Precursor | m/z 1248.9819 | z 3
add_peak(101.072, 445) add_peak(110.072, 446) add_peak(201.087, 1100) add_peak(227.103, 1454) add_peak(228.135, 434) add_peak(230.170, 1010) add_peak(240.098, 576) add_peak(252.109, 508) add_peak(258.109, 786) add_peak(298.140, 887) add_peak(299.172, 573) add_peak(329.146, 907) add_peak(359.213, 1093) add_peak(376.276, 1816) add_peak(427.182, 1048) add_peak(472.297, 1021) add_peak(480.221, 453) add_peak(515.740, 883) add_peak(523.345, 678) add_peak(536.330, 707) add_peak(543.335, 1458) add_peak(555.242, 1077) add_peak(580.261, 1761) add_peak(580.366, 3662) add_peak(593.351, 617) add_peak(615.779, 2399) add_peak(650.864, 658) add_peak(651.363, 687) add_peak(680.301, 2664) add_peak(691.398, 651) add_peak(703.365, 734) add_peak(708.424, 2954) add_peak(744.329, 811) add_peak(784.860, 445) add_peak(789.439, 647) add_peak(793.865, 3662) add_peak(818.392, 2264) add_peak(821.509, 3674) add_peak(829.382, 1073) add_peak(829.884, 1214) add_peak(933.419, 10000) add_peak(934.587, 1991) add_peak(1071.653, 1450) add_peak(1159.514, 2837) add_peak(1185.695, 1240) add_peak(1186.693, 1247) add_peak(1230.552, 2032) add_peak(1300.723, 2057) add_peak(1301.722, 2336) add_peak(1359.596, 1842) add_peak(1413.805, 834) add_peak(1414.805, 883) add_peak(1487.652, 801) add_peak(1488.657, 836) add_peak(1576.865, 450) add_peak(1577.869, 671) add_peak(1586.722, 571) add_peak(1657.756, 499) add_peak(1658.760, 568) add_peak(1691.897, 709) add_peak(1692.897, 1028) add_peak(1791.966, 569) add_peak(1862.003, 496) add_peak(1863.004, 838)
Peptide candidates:
#1 (+229.16)-ELAC(+57.02)DDPEAEQVALLAVDYLN(+0.98)NHLLQGFK(+229.16) | 95%
#2 (+229.16)-ELAC(+57.02)DDPEAEQVALLAVDYLNN(+0.98)HLLQGFK(+229.16) | 5%
These differ only in where the modification sits.
Mods: a TMT 6/10/11-plex tag on the N-terminus, carbamidomethylation on C4, deamidation on N21 and a TMT 6/10/11-plex tag on K29
Calculated monoisotopic mass: 3743.9122 Da
Error: +3.1 ppm
Matched intensity: 81%
Bond coverage: 25 of 28
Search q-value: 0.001
Species: Mus musculus
Neutral mass: 3743.924 Da
Identified fragments, assuming the first: imm Q 101.072 | imm H 110.072 | int. EA 201.087 | int. PE 227.103 | int. QV 228.135 | whole tag 230.170 | int. EQ-H2O 240.098 | int. NH 252.109 | int. EQ 258.109 | int. PEA 298.140 | int. QVA 299.172 | int. AEQ 329.146 | b1 359.213 | y1 376.276 | int. PEAE 427.182 | b2 472.297 | int. LN(+0.98)NH 480.221 | y2 523.345 | y7^2+ 536.330 | b3 543.335 | int. PEAEQ 555.242 | y3 580.366 | y8^2+ 593.351 | y9^2+ 650.864 | y9^2+ iso1 651.363 | y4-NH3 691.398 | b4 703.365 | y4 708.424 | b5 818.392 | y5 821.509 | b6 933.419 | y6 934.587 | y7 1071.653 | b8 1159.514 | y8 1185.695 | y8 iso1 1186.693 | b9 1230.552 | y9 1300.723 | y9 iso1 1301.722 | b10 1359.596 | y10 1413.805 | y10 iso1 1414.805 | b11 1487.652 | b11 iso1 1488.657 | y11 1576.865 | y11 iso1 1577.869 | b12 1586.722 | b13 1657.756 | b13 iso1 1658.760 | y12 1691.897 | y12 iso1 1692.897 | y14 1862.003 | y14 iso1 1863.004

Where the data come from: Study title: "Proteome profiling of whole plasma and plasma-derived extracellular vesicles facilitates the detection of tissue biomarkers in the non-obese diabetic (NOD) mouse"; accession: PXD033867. The sample originates from Mus musculus. Conditions of this sample: strain: NOD; fraction: HiRIEF fraction 02. The peptides come from proteins digested with trypsin. Instrument: Q Exactive HF, HCD.